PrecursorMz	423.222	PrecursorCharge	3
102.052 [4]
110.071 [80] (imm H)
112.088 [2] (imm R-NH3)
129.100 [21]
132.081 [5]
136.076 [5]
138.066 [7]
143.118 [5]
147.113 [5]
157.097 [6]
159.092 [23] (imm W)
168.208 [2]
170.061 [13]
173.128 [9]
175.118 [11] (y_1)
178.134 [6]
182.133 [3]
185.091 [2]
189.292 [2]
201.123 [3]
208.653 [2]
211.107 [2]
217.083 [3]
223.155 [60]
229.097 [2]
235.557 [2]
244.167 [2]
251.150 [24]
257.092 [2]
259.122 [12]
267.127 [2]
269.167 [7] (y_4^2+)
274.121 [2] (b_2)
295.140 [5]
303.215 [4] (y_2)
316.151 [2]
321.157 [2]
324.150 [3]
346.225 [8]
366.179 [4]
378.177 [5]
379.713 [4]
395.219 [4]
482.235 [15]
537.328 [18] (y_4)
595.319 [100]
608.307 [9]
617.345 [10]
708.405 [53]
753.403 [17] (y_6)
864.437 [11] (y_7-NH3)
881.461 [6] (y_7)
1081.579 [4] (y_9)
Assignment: WSLQSEPHKR (prob. 99%)
Modifications: none
Chemical formula: C56H86N18O16
Monoisotopic mass: 1266.6469 Da
Share of listed intensity explained: 30%
Residues whose order the peaks leave open: S5-E6, P7-H8

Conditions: The sample derives from Acipenser baerii. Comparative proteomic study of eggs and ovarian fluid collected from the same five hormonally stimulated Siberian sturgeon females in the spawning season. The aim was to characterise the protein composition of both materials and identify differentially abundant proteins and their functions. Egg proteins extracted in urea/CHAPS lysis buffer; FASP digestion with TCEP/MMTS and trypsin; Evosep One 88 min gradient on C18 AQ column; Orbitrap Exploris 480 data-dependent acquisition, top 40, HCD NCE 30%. The digestion used trypsin. Measured on Orbitrap Exploris 480.